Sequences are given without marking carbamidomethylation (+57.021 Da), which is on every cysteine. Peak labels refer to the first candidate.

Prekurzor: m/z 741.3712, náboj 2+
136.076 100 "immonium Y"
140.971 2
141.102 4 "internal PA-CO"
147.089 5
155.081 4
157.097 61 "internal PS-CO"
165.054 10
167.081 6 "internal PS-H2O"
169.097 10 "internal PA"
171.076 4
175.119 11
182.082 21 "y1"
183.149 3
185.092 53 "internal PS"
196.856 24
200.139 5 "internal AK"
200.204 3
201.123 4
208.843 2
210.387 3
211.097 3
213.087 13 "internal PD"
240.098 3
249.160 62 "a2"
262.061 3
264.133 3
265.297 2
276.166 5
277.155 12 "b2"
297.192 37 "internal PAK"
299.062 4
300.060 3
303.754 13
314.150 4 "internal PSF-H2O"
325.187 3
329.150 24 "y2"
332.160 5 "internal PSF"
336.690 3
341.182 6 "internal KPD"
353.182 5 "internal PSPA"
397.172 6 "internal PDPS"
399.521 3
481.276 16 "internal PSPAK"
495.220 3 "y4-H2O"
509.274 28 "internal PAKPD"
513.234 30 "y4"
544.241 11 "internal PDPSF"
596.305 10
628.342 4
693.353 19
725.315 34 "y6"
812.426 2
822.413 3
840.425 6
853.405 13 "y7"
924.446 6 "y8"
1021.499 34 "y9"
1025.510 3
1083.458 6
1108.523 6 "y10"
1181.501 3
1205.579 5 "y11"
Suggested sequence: YLPSPAKPDPSFY
ID confidence: 0.99
Modified residues: none
Molecular formula: C72H100N14O20
Monoisotopic mass: 1480.7238 Da
Matched intensity: 78%
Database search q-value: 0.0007
Protein match: Anion exchange protein (SLC4A1, Q2Z1P9)
Protein positions: 364-376
Taxon: Equus caballus
Termini: one end was not made by the enzyme

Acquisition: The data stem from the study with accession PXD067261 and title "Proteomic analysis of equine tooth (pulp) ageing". The sample is from Equus caballus. Experimental condition: material: dental pulp of cheek tooth; extract: guanidine hydrochloride extract. The proteins were cleaved with trypsin. The instrument in this experiment was Q Exactive HF.